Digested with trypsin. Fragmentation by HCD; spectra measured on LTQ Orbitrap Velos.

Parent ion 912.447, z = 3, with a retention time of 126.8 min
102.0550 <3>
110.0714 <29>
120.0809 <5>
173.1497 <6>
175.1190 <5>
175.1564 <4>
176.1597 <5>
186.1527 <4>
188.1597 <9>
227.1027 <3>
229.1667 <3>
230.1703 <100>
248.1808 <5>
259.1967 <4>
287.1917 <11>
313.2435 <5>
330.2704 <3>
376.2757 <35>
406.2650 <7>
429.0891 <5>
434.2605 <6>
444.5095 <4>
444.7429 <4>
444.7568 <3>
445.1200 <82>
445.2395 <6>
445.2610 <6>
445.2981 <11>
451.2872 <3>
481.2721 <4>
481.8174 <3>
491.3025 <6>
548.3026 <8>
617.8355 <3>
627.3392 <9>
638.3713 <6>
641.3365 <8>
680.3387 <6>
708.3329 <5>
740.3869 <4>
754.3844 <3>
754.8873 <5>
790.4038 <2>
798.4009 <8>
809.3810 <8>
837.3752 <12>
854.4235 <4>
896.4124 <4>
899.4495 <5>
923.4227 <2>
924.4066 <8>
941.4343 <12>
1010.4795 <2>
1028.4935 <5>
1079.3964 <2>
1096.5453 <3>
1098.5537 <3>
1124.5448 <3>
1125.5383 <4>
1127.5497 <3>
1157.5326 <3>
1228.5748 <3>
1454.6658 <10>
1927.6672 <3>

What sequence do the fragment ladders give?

Neutral precursor mass: 2734.319 Da, from m/z 912.447 at charge 3+.

y-ion series, C-terminus onward, starting at 19.018 (water plus a proton):
y1 376.2757: +357.2579 = K(+229.16)
y2 491.3025: +115.0268 = D
y3 638.3713: +147.0688 = F
y4 798.4009: +160.0296 = C(+57.02)
y5 899.4495: +101.0486 = T
y6 1028.4935: +129.0440 = E
y7 1157.5326: +129.0391 = E
y8 1228.5748: +71.0422 = A
y10 1454.6658: +226.0910 = a gap, perhaps E + P
Remaining mass between the last y ion and MH+: 1280.66 = residues left unassigned

b series, read from the N-terminus, beginning at a proton (1.007):
b1 287.1917: +286.1844 = G with the terminal +229.16
b2 434.2605: +147.0688 = F
b3 548.3026: +114.0421 = N
b4 708.3329: +160.0303 = C(+57.02)
b5 837.3752: +129.0423 = E
b6 924.4066: +87.0314 = S

Across the two ladders, b 924.4066 to the complement of y 1454.6658: 357.26 = K(+229.16)

Together the steps give (tmt)-GFNC(cam)ESK(tmt)<226.0910>AEETC(cam)FDK(tmt), with each open stretch written as its mass.

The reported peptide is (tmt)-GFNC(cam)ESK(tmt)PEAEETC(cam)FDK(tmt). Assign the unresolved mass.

PE accounts for the 226.0910 gap (calc. 226.095).
Total: 2734.319 Da calculated, 2734.319 Da from the precursor.

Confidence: secure
Ions assigned: 102.0550 (Imm-E) | 120.0809 (Imm-F) | 230.1703 (tag ion) | 259.1967 (a1) | 287.1917 (b1) | 376.2757 (y1) | 406.2650 (a2) | 434.2605 (b2) | 491.3025 (y2) | 548.3026 (b3) | 638.3713 (y3) | 641.3365 (b7++) | 680.3387 (a4) | 708.3329 (b4) | 754.3844 (b9++) | 754.8873 (b9++ isotope) | 798.4009 (y4) | 809.3810 (a5) | 837.3752 (b5) | 854.4235 (b11++) | 896.4124 (a6) | 899.4495 (y5) | 924.4066 (b6) | 1010.4795 (y6-H2O) | 1028.4935 (y6) | 1157.5326 (y7) | 1228.5748 (y8) | 1454.6658 (y10)